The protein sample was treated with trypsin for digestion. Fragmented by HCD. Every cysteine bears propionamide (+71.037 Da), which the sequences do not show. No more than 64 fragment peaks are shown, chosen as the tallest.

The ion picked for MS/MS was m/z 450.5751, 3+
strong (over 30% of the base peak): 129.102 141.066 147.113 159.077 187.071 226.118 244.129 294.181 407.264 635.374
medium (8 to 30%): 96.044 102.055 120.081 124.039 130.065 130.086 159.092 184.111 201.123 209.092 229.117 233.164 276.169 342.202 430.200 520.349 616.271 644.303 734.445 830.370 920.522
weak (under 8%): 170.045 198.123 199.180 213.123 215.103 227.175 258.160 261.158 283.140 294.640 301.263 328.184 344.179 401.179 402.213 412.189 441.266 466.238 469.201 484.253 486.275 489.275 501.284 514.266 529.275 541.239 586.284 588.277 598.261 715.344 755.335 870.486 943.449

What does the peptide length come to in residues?
11 amino acid residues.

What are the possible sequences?
1) GEDKWVDLIFK (confidence 0.99)

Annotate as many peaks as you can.
102.055 (immonium E) | 120.081 (immonium F) | 129.102 (y1-H2O) | 130.086 (y1-NH3) | 147.113 (y1) | 159.077 (a2) | 159.092 (immonium W) | 187.071 (b2) | 199.180 (internal LI-CO) | 201.123 (internal DL-CO) | 215.103 (internal VD) | 227.175 (internal LI) | 229.117 (internal DL) | 233.164 (internal IF-CO) | 244.129 (internal DK) | 261.158 (internal IF) | 276.169 (y2-H2O) | 294.181 (y2) | 328.184 (internal VDL) | 342.202 (internal DLI) | 401.179 (internal WVD) | 407.264 (y3) | 441.266 (internal VDLI) | 514.266 (internal WVDL) | 520.349 (y4) | 529.275 (internal DKWV) | 588.277 (a5) | 598.261 (b5-H2O) | 616.271 (b5) | 635.374 (y5) | 715.344 (b6) | 734.445 (y6) | 830.370 (b7) | 920.522 (y7) | 943.449 (b8)